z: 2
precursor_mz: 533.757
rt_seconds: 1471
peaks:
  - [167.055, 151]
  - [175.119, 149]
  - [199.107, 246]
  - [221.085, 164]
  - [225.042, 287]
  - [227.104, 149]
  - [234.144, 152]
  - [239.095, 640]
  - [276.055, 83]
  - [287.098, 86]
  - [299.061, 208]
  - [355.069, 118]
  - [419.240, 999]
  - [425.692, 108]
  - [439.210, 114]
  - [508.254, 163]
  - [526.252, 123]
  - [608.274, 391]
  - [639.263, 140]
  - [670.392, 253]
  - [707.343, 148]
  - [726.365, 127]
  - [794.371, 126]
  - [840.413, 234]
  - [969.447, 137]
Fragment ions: y2 234.144, y4 526.252, y6 726.365, y7 840.413, y8 969.447, b2 227.104, a2 199.107
Peptide call: PENTVYESK
Match confidence: 99%
Matched intensity: 21%; From protein: Chaperone protein DnaK (dnaK, O67118); Position in protein: 66-74; Protein's organism: Aquifex aeolicus; Measured neutral mass: 1065.499 Da

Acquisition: Organism of origin: Aquifex aeolicus. Experimental condition: strain: VF5; material: cells; medium: SME mineral medium with thiosulfate under H2/CO2; time: late exponential phase; extract: total protein extract (5% SDS), S-Trap digestion. Enzyme used for proteolysis: trypsin. Spectra were recorded on Q Exactive using HCD fragmentation.